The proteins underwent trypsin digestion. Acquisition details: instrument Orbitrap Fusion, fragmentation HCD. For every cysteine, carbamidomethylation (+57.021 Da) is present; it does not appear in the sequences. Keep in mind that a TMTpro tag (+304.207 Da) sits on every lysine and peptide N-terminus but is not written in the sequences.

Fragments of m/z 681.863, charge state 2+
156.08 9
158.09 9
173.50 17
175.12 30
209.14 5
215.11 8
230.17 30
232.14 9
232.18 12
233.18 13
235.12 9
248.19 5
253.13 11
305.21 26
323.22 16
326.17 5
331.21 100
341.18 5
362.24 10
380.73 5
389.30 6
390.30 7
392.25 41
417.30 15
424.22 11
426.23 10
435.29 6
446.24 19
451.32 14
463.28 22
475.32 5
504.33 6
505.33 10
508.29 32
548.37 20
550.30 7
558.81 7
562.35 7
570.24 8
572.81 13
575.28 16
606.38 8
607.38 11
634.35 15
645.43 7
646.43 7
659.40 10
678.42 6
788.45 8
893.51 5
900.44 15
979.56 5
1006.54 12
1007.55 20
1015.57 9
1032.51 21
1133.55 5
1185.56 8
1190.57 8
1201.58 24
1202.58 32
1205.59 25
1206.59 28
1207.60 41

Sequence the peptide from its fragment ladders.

Neutral mass 1361.711 Da (precursor m/z 681.863, 2+).

y series, read from the C-terminus, beginning at water plus a proton (19.018):
y1 175.12: +156.10 = R
y2 232.14: +57.02 = G
y3 331.21: +99.07 = V
y4 446.24: +115.03 = D
y5 575.28: +129.04 = E
y ion 900.44: +325.16 = unidentified residues
Step from the last y ion to MH+: 462.28 = a mass that would fit A + S, or G + T, after taking off the terminal +304.21

b-ion ladder, read starting at the N-terminus, from a single proton (1.007):
b1 362.24: +361.23 = G with the terminal +304.21
b2 463.28: +101.04 = T
b4 659.40: +196.12 = a mass that would fit P + V
b5 788.45: +129.05 = E
b7 1032.51: +244.06 = a mass that would fit D + E
(MH+ - H2O) less the final b ion: 312.20 = maybe R + R

Combined: GT[196.12 Da]EEDVGR. These steps give only the mass of each gap.

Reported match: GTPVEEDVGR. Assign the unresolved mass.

The gap of 196.12 is PV, calculated 196.121.
Total: 1361.711 Da calculated, 1361.711 Da from the precursor.

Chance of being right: 99%
What each peak is:
| m/z | ion |
|---|---|
| 175.12 | y1 |
| 232.14 | y2 |
| 331.21 | y3 |
| 446.24 | y4 |
| 575.28 | y5 |
| 900.44 | y8 |
| 362.24 | b1 |
| 463.28 | b2 |
| 659.40 | b4 |
| 788.45 | b5 |
| 1032.51 | b7 |
| 158.09 | y1-NH3 |
| 215.11 | y2-NH3 |
| 435.29 | a2 |
| 326.17 | internal PVE |
| 570.24 | internal PVEED |
| 305.21 | intact tag |